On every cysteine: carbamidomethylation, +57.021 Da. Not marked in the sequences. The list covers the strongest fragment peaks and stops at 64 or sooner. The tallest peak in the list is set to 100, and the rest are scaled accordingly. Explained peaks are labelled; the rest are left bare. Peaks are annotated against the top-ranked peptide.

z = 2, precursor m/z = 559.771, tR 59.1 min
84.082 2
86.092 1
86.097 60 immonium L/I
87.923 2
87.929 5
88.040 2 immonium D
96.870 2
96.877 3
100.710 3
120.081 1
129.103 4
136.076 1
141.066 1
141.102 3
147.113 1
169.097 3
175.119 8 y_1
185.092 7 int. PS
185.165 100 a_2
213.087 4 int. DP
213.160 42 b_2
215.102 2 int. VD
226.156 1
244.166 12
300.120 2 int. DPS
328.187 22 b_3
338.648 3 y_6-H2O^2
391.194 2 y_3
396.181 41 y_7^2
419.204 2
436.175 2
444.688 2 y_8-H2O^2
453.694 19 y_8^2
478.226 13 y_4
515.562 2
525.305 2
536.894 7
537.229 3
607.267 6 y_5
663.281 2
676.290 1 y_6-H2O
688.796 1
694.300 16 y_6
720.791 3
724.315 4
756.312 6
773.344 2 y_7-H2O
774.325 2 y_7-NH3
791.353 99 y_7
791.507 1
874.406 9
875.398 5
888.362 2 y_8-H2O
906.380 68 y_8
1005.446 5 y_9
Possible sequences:
#1 LVDPSESSER, probability 99%
Mods: none | Cleavages seen: 8 of 9 | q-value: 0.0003 | Precursor neutral mass: 1117.527 Da

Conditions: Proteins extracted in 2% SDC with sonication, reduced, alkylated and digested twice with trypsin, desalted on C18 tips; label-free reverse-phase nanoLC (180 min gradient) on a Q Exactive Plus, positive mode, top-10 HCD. Sample details: organism: Synechococcus; treatment: cyanophage infection. The proteins underwent trypsin digestion. The technique used to fragment the peptides was HCD.